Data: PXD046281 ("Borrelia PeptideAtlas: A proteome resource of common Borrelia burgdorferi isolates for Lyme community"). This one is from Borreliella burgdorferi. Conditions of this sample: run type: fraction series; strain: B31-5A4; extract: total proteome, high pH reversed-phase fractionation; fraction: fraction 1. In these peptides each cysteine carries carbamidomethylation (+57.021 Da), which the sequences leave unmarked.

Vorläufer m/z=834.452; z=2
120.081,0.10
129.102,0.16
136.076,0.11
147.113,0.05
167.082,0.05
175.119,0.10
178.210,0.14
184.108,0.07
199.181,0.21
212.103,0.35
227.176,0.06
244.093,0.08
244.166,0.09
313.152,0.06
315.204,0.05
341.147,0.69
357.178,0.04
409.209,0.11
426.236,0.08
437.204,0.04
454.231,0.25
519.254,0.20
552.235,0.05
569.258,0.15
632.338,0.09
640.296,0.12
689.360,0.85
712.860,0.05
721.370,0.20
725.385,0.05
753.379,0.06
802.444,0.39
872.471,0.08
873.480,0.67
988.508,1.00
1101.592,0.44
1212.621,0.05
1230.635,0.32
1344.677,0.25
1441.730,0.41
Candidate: ILPNEIDAIGITNQ[Deamidated]R [leaning, 65%]; ILPNEIDAIGITN[Deamidated]QR [doubtful, 30%]
Precursor neutral mass: 1666.889 Da
What each peak is, assuming the first: {"y1": 175.119, "y4": 519.254, "y5": 632.338, "y6": 689.360, "y7": 802.444, "y8": 873.480, "y9": 988.508, "y10": 1101.592, "y11": 1230.635, "y12": 1344.677, "y13": 1441.730, "y13++": 721.370, "b2": 227.176, "y11-H2O": 1212.621, "y13-NH3++": 712.860, "a2": 199.181, "int PN-CO": 184.108, "int PN": 212.103, "int NE": 244.093, "int PNE": 341.147, "int NEI": 357.178, "int LPNE": 454.231, "int PNEID": 569.258, "int PNEIDA": 640.296}